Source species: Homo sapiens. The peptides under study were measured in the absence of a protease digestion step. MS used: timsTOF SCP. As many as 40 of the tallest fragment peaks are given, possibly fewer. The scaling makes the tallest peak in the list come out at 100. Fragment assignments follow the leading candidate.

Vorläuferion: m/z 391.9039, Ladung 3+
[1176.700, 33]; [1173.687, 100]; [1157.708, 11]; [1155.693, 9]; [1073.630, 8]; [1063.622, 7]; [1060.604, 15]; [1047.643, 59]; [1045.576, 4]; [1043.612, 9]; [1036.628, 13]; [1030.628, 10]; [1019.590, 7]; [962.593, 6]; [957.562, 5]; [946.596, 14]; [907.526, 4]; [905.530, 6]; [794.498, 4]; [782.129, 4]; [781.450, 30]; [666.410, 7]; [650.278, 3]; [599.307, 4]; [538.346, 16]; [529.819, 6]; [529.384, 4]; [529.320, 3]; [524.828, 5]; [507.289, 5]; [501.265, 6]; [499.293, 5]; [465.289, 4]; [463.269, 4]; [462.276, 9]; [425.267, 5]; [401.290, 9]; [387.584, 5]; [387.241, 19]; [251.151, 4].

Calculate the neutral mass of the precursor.
Using (m/z − 1.00728) × 3, the mass is 1172.690 Da.

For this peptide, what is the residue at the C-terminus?
Leucine or isoleucine, symbol L/I.

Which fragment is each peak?
251.151 = b2+ | 401.290 = y3+ | 462.276 = y7++ | 538.346 = y4+ | 666.410 = y5+ | 794.498 = y6+ | 905.530 = y7-H2O+ | 1019.590 = y8-NH3+ | 1036.628 = y8+ | 1173.687 = precursor+

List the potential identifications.
HLEKQHLRI (confidence 99%)